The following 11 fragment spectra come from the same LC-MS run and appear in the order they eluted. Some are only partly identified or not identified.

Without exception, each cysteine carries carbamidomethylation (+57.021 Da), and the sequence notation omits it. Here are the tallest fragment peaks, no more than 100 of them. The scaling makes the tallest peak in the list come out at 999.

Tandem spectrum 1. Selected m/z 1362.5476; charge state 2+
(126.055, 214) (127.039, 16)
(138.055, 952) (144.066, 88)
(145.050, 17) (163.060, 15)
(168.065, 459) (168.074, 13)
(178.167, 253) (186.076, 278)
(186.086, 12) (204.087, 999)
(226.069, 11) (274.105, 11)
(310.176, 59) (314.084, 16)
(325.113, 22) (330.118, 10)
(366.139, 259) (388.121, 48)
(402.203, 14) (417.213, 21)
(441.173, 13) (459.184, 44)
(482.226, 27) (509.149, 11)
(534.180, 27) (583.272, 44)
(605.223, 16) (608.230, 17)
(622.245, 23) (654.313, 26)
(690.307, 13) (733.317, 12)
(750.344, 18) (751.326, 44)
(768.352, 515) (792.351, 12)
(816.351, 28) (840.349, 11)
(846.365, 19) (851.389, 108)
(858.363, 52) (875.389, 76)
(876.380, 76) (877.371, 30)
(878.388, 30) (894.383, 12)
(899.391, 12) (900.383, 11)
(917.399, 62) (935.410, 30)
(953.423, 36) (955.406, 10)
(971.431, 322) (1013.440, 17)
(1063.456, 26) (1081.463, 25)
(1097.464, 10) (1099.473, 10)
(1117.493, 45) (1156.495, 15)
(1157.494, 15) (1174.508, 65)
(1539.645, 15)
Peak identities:
* 310.176 = y2
* 482.226 = y4
* 583.272 = y5
* 654.313 = y6
* 186.086 = b2
* 459.184 = b5
* 622.245 = b6
* 168.074 = b2-18
* 441.173 = b5-18
* 605.223 = b6-17
* 138.055 = oxonium HexNAc fragment
* 144.066 = oxonium HexNAc fragment
* 168.065 = oxonium HexNAc-2H2O
* 186.076 = oxonium HexNAc-H2O
* 204.087 = oxonium HexNAc
* 366.139 = oxonium HexHexNAc
* 768.352 = Y0
* 971.431 = Y1
* 1117.493 = Y1+Fuc
* 1174.508 = Y2
* 274.105 = int(TGD)
Best match: NATGDYK with an N-glycan of about 1956 Da, composition not settled
Confidence: 90%
Other candidates: nothing close
Neutral mass: 2723.081 Da

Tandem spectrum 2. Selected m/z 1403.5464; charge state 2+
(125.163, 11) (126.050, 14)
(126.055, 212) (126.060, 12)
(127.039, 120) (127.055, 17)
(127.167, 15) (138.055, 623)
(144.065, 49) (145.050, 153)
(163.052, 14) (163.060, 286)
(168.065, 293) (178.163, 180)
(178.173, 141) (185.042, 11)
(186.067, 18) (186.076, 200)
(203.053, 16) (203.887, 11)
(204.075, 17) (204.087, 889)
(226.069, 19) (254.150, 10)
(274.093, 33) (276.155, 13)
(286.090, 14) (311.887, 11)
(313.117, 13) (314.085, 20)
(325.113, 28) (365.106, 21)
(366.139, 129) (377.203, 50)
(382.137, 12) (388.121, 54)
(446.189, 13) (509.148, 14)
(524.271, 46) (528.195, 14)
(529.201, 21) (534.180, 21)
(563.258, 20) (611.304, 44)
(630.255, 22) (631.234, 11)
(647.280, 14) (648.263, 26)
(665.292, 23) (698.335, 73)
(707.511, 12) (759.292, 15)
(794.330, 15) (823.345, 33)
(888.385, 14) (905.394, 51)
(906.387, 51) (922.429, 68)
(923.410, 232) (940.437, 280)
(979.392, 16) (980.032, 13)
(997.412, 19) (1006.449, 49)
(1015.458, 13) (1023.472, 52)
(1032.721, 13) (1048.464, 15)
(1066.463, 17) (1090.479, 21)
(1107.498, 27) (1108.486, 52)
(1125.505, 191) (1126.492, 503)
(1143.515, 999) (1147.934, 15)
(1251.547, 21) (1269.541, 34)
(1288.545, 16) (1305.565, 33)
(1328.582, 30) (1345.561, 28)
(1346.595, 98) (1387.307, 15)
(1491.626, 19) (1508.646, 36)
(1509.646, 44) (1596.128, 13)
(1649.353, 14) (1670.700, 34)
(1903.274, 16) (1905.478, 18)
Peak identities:
* 276.155 = y2
* 377.203 = y3
* 524.271 = y4
* 611.304 = y5
* 698.335 = y6
* 665.292 = b6
* 794.330 = b7
* 313.117 = b3-17
* 647.280 = b6-18
* 648.263 = b6-17
* 138.055 = oxonium HexNAc fragment
* 144.065 = oxonium HexNAc fragment
* 168.065 = oxonium HexNAc-2H2O
* 186.076 = oxonium HexNAc-H2O
* 204.087 = oxonium HexNAc
* 366.139 = oxonium HexHexNAc
* 528.195 = oxonium Hex2HexNAc
* 940.437 = Y0
* 1143.515 = Y1
* 1346.595 = Y2
* 1508.646 = Y3
* 1670.700 = Y4
* 529.201 = oxonium Hex2HexNAc isotope
* 1509.646 = Y3 isotope
Best match: QN[+1864.6342]SSFTEK at M+1
Confidence: 90%
Other candidates: nothing close
Monoisotopic mass: 2804.0639 Da
Intensity explained: 55%
Cleavages seen: 6 of 7
Neutral mass: 2805.078 Da (M+1 peak)

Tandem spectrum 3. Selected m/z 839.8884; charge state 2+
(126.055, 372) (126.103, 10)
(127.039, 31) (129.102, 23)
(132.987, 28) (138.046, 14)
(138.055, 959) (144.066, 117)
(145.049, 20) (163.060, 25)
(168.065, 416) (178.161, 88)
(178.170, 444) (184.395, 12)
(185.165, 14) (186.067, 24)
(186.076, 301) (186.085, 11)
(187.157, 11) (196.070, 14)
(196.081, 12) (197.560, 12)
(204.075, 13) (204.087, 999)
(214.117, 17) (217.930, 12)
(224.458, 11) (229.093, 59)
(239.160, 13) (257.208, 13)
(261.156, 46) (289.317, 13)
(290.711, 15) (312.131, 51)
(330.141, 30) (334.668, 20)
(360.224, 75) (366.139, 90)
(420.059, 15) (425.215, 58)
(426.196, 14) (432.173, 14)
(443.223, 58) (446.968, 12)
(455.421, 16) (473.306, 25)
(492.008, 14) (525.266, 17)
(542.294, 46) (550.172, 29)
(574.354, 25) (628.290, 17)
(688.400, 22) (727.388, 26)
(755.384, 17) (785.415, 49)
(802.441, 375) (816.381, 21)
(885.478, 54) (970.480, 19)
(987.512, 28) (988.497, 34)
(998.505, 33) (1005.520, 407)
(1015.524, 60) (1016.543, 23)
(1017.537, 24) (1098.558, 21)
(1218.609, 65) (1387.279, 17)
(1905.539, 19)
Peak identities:
* 261.156 = y2
* 360.224 = y3
* 473.306 = y4
* 574.354 = y5
* 688.400 = y6
* 229.093 = b2
* 330.141 = b3
* 443.223 = b4
* 542.294 = b5
* 129.102 = y1-18
* 312.131 = b3-18
* 425.215 = b4-18
* 426.196 = b4-17
* 525.266 = b5-17
* 138.055 = oxonium HexNAc fragment
* 144.066 = oxonium HexNAc fragment
* 168.065 = oxonium HexNAc-2H2O
* 186.076 = oxonium HexNAc-H2O
* 204.087 = oxonium HexNAc
* 366.139 = oxonium HexHexNAc
* 802.441 = Y0
* 1005.520 = Y1
* 214.117 = int(VN)
Best match: NNTIVNK plus an N-glycan near 876 Da; its composition is open
Confidence: 90%
Other candidates: nothing close
Neutral mass: 1677.762 Da

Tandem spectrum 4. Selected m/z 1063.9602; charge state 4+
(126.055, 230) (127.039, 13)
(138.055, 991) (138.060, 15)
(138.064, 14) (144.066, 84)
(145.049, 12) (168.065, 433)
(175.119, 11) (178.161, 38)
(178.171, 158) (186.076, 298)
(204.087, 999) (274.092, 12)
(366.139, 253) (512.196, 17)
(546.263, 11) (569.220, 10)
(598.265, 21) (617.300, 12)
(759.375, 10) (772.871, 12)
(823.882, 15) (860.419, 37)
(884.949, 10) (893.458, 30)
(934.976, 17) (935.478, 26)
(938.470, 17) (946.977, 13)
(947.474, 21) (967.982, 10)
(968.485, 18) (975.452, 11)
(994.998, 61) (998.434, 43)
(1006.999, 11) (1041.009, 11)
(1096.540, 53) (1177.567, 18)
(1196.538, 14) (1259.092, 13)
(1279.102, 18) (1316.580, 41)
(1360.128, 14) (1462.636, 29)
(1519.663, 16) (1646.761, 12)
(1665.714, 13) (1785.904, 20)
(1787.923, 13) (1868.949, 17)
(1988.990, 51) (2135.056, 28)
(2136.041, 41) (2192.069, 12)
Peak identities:
* 175.119 = y1
* 546.263 = y5
* 617.300 = y6
* 759.375 = y8
* 860.419 = y9
* 975.452 = y10
* 772.871 = y15^2+
* 138.055 = oxonium HexNAc fragment
* 144.066 = oxonium HexNAc fragment
* 168.065 = oxonium HexNAc-2H2O
* 186.076 = oxonium HexNAc-H2O
* 204.087 = oxonium HexNAc
* 366.139 = oxonium HexHexNAc
* 512.196 = oxonium HexHexNAcFuc
* 893.458 = Y0^2+
* 994.998 = Y1^2+
* 1096.540 = Y2^2+
* 1177.567 = Y3^2+
* 1785.904 = Y0
* 1988.990 = Y1
* 2135.056 = Y1+Fuc
* 2192.069 = Y2
* 2136.041 = Y1+Fuc isotope
Best match: IKTPEKNDTAAAGQGER, glycosylated (about 2467 Da of glycan, composition uncertain)
Confidence: 90%
Other candidates: nothing close
Neutral mass: 4251.812 Da

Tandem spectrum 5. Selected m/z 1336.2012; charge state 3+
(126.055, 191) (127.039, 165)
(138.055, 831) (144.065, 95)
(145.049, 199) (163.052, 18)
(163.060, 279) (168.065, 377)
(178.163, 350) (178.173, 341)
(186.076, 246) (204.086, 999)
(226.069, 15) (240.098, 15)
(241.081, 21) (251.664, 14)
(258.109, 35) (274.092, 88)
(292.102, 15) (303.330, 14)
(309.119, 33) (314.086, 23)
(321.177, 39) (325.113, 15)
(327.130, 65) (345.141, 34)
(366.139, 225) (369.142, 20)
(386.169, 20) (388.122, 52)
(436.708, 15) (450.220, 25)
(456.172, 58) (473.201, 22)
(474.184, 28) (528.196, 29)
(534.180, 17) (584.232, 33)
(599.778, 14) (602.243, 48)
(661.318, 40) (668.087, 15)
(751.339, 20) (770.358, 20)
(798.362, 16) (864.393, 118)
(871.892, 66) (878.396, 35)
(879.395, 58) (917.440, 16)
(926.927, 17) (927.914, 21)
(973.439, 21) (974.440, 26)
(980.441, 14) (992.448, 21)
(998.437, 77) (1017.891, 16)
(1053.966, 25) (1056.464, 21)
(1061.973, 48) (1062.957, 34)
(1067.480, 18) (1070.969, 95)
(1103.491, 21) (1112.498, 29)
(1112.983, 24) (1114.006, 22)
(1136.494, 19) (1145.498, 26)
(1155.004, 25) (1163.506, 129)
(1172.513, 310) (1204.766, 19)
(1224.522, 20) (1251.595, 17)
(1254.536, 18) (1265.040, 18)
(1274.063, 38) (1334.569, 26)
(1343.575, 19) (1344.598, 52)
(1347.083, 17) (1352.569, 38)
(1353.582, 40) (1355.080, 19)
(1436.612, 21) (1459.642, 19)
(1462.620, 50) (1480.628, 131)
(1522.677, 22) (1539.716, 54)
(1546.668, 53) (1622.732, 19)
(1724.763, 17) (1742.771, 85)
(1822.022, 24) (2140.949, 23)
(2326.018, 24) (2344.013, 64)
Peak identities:
* 321.177 = y3
* 450.220 = y4
* 661.318 = y6
* 917.440 = y8
* 1343.575 = y12
* 1539.716 = y14
* 770.358 = y14^2+
* 345.141 = b3
* 474.184 = b4
* 602.243 = b5
* 798.362 = b7
* 1224.522 = b11
* 1352.569 = b12
* 1480.628 = b13
* 1522.677 = y14-17
* 327.130 = b3-18
* 456.172 = b4-18
* 584.232 = b5-18
* 1334.569 = b12-18
* 1462.620 = b13-18
* 138.055 = oxonium HexNAc fragment
* 144.065 = oxonium HexNAc fragment
* 168.065 = oxonium HexNAc-2H2O
* 186.076 = oxonium HexNAc-H2O
* 204.086 = oxonium HexNAc
* 366.139 = oxonium HexHexNAc
* 528.196 = oxonium Hex2HexNAc
* 1070.969 = Y0^2+
* 1172.513 = Y1^2+
* 1274.063 = Y2^2+
* 1355.080 = Y3^2+
* 2140.949 = Y0
* 2344.013 = Y1
* 240.098 = int(QE-18)
* 258.109 = int(QE)
* 386.169 = int(QEQ)
* 473.201 = int(SQEQ)
* 1353.582 = b12 isotope
Best match: ESQEQPVSDSHQQPNESSK plus an N-glycan near 1865 Da; its composition is open, taking the precursor as the M+1 isotope peak
Confidence: 90%
Other candidates: nothing close
Neutral mass: 4005.582 Da

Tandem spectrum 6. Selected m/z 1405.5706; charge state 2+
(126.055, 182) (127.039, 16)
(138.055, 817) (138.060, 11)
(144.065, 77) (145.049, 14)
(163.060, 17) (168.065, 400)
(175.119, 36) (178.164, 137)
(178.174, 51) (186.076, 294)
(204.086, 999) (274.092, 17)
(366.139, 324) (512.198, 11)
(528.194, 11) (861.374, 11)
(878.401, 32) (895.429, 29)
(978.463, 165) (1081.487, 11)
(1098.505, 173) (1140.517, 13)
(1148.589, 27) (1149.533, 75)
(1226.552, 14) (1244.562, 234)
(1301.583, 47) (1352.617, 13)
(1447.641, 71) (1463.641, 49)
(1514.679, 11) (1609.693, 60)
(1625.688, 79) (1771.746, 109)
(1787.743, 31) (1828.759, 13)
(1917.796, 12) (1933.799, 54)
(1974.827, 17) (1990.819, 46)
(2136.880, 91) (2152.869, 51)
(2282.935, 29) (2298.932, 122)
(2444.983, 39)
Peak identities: no ion series assigned
Best match: not identified
Neutral mass: 2809.127 Da

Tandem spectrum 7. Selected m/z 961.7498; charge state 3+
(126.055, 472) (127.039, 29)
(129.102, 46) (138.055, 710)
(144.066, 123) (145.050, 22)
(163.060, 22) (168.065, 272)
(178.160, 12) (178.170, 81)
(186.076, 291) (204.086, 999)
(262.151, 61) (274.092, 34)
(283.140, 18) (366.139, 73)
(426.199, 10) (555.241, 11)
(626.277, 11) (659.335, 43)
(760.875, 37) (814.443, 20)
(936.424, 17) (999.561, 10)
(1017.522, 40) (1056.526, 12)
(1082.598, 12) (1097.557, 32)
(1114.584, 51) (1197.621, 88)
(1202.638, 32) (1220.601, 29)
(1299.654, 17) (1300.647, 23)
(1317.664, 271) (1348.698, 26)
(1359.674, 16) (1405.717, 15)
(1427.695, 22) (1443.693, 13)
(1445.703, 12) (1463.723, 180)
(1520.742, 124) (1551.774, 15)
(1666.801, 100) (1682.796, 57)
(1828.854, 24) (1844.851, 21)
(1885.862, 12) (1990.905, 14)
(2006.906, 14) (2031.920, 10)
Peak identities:
* 262.151 = y2
* 814.443 = y7
* 999.561 = y9
* 283.140 = b3-18
* 138.055 = oxonium HexNAc fragment
* 144.066 = oxonium HexNAc fragment
* 168.065 = oxonium HexNAc-2H2O
* 186.076 = oxonium HexNAc-H2O
* 204.086 = oxonium HexNAc
* 366.139 = oxonium HexHexNAc
* 659.335 = Y1^2+
* 760.875 = Y2^2+
* 1114.584 = Y0
* 1317.664 = Y1
* 1463.723 = Y1+Fuc
* 1520.742 = Y2
* 1666.801 = Y2+Fuc
* 1682.796 = Y3
* 1844.851 = Y4
* 2006.906 = Y5
Best match: DGKPLLN[+1768.6395]DSR
Confidence: 90%
Other candidates: nothing close
Monoisotopic mass: 2882.2174 Da
Mass error: +3.5 ppm
Intensity explained: 74%
Cleavages seen: 3 of 9
Neutral mass: 2882.228 Da

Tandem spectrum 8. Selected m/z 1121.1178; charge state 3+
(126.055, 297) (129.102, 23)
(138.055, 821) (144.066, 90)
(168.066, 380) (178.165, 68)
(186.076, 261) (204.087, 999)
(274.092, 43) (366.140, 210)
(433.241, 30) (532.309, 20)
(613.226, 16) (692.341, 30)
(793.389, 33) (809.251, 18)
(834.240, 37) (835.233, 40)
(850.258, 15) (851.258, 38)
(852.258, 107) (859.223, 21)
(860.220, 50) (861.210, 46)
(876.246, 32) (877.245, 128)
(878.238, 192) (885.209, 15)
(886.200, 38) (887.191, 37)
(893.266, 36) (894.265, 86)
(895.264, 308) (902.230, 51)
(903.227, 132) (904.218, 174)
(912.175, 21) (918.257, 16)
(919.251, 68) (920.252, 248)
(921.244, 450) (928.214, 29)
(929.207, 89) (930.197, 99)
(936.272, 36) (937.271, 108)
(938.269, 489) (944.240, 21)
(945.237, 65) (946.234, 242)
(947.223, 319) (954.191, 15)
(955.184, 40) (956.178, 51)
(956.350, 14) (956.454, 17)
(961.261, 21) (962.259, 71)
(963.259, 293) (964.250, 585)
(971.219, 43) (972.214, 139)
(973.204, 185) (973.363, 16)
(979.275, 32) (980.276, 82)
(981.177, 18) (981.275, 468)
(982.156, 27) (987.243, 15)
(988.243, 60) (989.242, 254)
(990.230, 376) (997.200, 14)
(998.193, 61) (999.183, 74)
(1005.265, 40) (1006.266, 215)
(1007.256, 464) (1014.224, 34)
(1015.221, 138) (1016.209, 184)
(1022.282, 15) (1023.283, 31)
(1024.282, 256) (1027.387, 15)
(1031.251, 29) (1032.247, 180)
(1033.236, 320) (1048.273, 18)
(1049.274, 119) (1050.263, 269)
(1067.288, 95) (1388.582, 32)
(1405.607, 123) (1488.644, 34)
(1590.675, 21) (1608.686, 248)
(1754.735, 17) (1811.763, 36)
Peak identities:
* 433.241 = y4
* 532.309 = y5
* 692.341 = y6
* 793.389 = y7
* 956.454 = y8
* 613.226 = b5
* 129.102 = y1-18
* 956.350 = b8-17
* 1027.387 = b9-17
* 138.055 = oxonium HexNAc fragment
* 144.066 = oxonium HexNAc fragment
* 168.066 = oxonium HexNAc-2H2O
* 186.076 = oxonium HexNAc-H2O
* 204.087 = oxonium HexNAc
* 366.140 = oxonium HexHexNAc
* 1405.607 = Y0
* 1608.686 = Y1
* 1754.735 = Y1+Fuc
* 1811.763 = Y2
Best match: DYGNYTCVATNK with an N-glycan of about 1956 Da, composition not settled
Confidence: 90%
Other candidates: nothing close
Neutral mass: 3360.332 Da

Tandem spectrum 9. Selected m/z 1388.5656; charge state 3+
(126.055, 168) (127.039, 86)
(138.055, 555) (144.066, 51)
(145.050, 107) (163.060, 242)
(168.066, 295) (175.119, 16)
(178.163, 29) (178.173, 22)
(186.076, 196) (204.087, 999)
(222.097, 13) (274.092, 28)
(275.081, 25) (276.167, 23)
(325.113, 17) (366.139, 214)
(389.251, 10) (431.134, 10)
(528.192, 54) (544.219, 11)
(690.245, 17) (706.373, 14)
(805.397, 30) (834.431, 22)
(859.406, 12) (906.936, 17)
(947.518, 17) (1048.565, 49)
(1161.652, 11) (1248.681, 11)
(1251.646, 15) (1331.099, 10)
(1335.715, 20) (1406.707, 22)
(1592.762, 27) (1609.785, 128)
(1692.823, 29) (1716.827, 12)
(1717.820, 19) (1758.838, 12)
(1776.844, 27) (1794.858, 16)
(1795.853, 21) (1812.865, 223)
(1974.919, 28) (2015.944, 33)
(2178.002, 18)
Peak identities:
* 175.119 = y1
* 276.167 = y2
* 389.251 = y3
* 275.081 = b2
* 431.134 = b4-18
* 544.219 = b5-18
* 138.055 = oxonium HexNAc fragment
* 144.066 = oxonium HexNAc fragment
* 168.066 = oxonium HexNAc-2H2O
* 186.076 = oxonium HexNAc-H2O
* 204.087 = oxonium HexNAc
* 274.092 = oxonium NeuAc-H2O
* 366.139 = oxonium HexHexNAc
* 528.192 = oxonium Hex2HexNAc
* 805.397 = Y1^2+
* 906.936 = Y2^2+
* 1406.707 = Y0
* 1609.785 = Y1
* 1812.865 = Y2
* 1974.919 = Y3
Best match: NCSSITLQNITR plus an N-glycan near 2757 Da; its composition is open
Confidence: 90%
Other candidates: nothing close
Neutral mass: 4162.675 Da

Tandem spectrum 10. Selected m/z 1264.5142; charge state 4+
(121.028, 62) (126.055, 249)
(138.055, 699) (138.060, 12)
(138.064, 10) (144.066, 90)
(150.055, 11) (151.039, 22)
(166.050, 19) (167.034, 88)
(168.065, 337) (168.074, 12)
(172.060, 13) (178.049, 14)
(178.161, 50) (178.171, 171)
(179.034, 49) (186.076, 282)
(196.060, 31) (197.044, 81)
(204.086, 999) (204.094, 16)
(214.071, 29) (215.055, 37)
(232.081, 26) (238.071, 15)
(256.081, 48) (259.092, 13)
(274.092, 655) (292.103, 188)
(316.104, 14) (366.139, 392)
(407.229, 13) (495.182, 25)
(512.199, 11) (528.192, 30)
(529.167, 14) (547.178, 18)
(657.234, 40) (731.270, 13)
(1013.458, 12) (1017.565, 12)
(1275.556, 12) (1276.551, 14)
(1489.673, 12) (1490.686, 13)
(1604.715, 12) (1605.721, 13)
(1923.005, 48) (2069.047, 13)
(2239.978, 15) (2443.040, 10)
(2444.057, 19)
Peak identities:
* 407.229 = y3
* 1013.458 = y8
* 1275.556 = y10
* 1489.673 = y12
* 1604.715 = y13
* 138.055 = oxonium HexNAc fragment
* 144.066 = oxonium HexNAc fragment
* 168.065 = oxonium HexNAc-2H2O
* 186.076 = oxonium HexNAc-H2O
* 204.086 = oxonium HexNAc
* 274.092 = oxonium NeuAc-H2O
* 292.103 = oxonium NeuAc
* 366.139 = oxonium HexHexNAc
* 512.199 = oxonium HexHexNAcFuc
* 528.192 = oxonium Hex2HexNAc
* 657.234 = oxonium HexHexNAcNeuAc
* 2239.978 = Y0
* 2443.040 = Y1
* 1276.551 = y10 isotope
* 1490.686 = y12 isotope
* 1605.721 = y13 isotope
* 2444.057 = Y1 isotope
Best match: NCTFIDTLFDNTDFEPYK plus an N-glycan near 2815 Da; its composition is open
Confidence: 90%
Other candidates: nothing close
Neutral mass: 5054.028 Da

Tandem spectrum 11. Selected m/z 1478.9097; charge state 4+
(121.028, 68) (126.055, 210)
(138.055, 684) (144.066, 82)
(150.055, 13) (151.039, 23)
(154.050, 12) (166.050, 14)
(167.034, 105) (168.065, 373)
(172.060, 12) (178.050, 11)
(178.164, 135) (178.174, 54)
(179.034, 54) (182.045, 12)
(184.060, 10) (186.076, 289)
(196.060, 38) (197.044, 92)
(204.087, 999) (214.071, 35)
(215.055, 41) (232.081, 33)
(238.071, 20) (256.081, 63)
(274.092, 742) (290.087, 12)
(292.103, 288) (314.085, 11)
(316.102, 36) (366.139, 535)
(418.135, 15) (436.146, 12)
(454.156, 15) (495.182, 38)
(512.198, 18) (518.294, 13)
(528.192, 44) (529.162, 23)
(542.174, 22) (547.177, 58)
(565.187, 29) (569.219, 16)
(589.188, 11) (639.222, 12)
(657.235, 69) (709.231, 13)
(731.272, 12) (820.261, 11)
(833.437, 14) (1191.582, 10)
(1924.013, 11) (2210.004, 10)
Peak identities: no ion series assigned
Best match: unknown
Neutral mass: 5911.610 Da

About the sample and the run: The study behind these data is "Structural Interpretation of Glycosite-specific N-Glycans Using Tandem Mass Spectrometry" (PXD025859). Experimental condition: organism: Mus musculus; material: brain; treatment: untreated; extract: C18 desalting, MAX then HILIC glycopeptide enrichment. Proteolytic enzyme: trypsin. The fragmentation method was HCD, and the measurements were made on Orbitrap Fusion Lumos.